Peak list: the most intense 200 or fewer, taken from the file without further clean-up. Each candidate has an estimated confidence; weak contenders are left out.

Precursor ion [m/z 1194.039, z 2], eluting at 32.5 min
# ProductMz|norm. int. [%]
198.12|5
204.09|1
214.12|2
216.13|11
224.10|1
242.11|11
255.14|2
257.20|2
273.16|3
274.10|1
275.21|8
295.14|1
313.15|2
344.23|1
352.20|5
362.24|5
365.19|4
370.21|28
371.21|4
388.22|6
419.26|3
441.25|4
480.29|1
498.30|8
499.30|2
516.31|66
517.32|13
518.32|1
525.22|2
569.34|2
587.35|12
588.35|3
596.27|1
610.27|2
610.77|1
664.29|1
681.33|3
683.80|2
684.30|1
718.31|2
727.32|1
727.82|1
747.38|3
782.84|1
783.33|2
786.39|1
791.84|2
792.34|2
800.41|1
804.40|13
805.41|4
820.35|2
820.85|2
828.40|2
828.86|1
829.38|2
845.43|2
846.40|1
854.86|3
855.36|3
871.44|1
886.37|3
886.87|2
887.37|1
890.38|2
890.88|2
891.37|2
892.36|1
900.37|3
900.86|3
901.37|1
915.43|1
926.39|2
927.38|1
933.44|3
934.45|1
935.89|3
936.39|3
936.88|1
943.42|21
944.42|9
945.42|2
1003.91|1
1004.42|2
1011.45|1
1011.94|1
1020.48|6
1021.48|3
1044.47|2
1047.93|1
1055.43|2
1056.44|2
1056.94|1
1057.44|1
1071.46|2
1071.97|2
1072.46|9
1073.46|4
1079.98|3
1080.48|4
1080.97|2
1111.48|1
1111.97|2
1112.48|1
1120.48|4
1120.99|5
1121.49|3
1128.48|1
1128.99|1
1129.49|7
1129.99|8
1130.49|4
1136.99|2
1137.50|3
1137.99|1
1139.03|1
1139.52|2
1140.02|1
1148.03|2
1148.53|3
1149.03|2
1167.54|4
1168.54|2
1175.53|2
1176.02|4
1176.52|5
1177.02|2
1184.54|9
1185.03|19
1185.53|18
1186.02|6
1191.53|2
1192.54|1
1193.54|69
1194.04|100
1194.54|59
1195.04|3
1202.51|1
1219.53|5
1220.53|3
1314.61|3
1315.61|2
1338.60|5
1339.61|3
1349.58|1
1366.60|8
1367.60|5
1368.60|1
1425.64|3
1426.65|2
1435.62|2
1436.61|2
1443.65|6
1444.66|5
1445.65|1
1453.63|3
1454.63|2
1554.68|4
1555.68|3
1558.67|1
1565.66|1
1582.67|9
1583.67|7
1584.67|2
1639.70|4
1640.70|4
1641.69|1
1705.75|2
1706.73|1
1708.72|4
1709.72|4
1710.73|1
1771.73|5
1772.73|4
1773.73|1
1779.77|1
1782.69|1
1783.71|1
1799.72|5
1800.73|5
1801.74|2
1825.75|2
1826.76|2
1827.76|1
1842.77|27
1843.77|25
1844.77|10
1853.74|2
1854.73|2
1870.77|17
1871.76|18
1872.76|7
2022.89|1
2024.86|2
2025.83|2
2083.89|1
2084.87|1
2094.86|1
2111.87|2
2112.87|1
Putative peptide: INHC[+57.0215]RFDEFFSEGC[+57.0215]APGSKK selected as M+1 - 90%
Modifications: carbamidomethylation on C4 and carbamidomethylation on C14
Elemental formula: C103H152N30O32S2
Cleavages seen: 19 of 19
Protein match: Serotransferrin (TF, P02787)
Protein's organism: Homo sapiens
Precursor neutral mass: 2386.063 Da (M+1 peak)
Residues whose order the peaks leave open: none
Peak labels: 275.21 y2 +KK; 362.24 y3 +S; 419.26 y4 +G; 516.31 y5 +P; 587.35 y6 +A; 747.38 y7 +C[+57.0215]; 804.40 y8 +G; 933.44 y9 +E; 1020.48 y10 +S; 1167.54 y11 +F; 1314.61 y12 +F; 1443.65 y13 +E; 1558.67 y14 +D; 1705.75 y15 +F; 1011.45 y17++ +C[+57.0215]R; 1079.98 y18++ +H; 1136.99 y19++ +N; 365.19 b3 +INH; 525.22 b4 +C[+57.0215]; 681.33 b5 +R; 943.42 b7 +FD; 1072.46 b8 +E; 1219.53 b9 +F; 1366.60 b10 +F; 683.80 b10++; 1453.63 b11 +S; 727.32 b11++; 1582.67 b12 +E; 791.84 b12++; 1639.70 b13 +G; 820.35 b13++; 1799.72 b14 +C[+57.0215]; 900.37 b14++; 1870.77 b15 +A; 935.89 b15++; 2111.87 b18 +PGS; 1056.44 b18++; 1120.48 b19++ +K; 257.20 y2-H2O; 344.23 y3-H2O; 498.30 y5-H2O; 569.34 y6-H2O; 786.39 y8-H2O; 915.43 y9-H2O; 1425.64 y13-H2O; 1071.46 y18-NH3++; 1128.48 y19-NH3++; 664.29 b5-NH3; 926.39 b7-NH3; 1055.43 b8-NH3; 1202.51 b9-NH3; 1349.58 b10-NH3; 1435.62 b11-H2O; 718.31 b11-H2O++; 1565.66 b12-NH3; 782.84 b12-H2O++; 783.33 b12-NH3++; 1782.69 b14-NH3; 1853.74 b15-NH3; 1003.91 b17-H2O++; 1047.93 b18-NH3++; 1111.48 b19-H2O++; 1044.47 a8; 1191.53 a9; 1338.60 a10; 1554.68 a12; 1771.73 a14; 1842.77 a15; 1184.54 precursor-H2O++; 1185.03 precursor-NH3++; 1193.54 precursor++; 198.12 internal SK-H2O; 216.13 internal SK; 224.10 internal PGS-H2O; 242.11 internal PGS; 255.14 internal GSK-H2O; 273.16 internal GSK; 274.10 internal SEG; 313.15 internal APGS; 370.21 internal PGSK; 371.21 internal PGSK M+1; 499.30 y5-H2O M+1; 517.32 y5 M+1; 518.32 y5 M+2; 588.35 y6 M+1; 684.30 b10++ M+1; 727.82 b11++ M+1; 792.34 b12++ M+1; 805.41 y8 M+1; 820.85 b13++ M+1; 900.86 b14++ M+1; 901.37 b14++ M+2; 934.45 y9 M+1; 936.39 b15++ M+1; 936.88 b15++ M+2; 944.42 b7 M+1; 945.42 b7 M+2; 1004.42 b17-H2O++ M+1; 1011.94 y17++ M+1; 1021.48 y10 M+1; 1056.94 b18++ M+1; 1057.44 b18++ M+2; 1071.97 y18-NH3++ M+1; 1073.46 b8 M+1; 1080.48 y18++ M+1; 1080.97 y18++ M+2; 1111.97 b19-H2O++ M+1; 1112.48 b19-H2O++ M+2; 1120.99 b19++ M+1; 1121.49 b19++ M+2; 1128.99 y19-NH3++ M+1; 1137.50 y19++ M+1; 1137.99 y19++ M+2; 1168.54 y11 M+1; 1185.53 precursor-NH3++ M+1; 1186.02 precursor-NH3++ M+2; 1192.54 a9 M+1; 1194.04 precursor++ M+1; 1194.54 precursor++ M+2; 1195.04 precursor++ M+3; 1220.53 b9 M+1; 1315.61 y12 M+1; 1339.61 a10 M+1; 1367.60 b10 M+1; 1368.60 b10 M+2; 1426.65 y13-H2O M+1; 1436.61 b11-H2O M+1; 1444.66 y13 M+1; 1445.65 y13 M+2; 1454.63 b11 M+1; 1555.68 a12 M+1; 1583.67 b12 M+1; 1584.67 b12 M+2; 1640.70 b13 M+1; 1641.69 b13 M+2; 1772.73 a14 M+1; 1773.73 a14 M+2; 1800.73 b14 M+1; 1801.74 b14 M+2; 1843.77 a15 M+1; 1844.77 a15 M+2; 1854.73 b15-NH3 M+1; 1871.76 b15 M+1; 1872.76 b15 M+2; 2112.87 b18 M+1

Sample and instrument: Source species: Homo sapiens. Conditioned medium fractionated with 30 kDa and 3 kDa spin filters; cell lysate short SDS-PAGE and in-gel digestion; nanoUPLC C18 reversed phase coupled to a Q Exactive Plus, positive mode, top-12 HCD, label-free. Experimental condition: strain: primary adipose-derived stem cells; medium: StemPro E8 serum- and albumin-free medium; time: 24 h preconditioning; method: nanoUPLC C18 reversed phase, Q Exactive Plus, positive mode, label-free. Digestion protease: trypsin. Peptide fragmentation: HCD.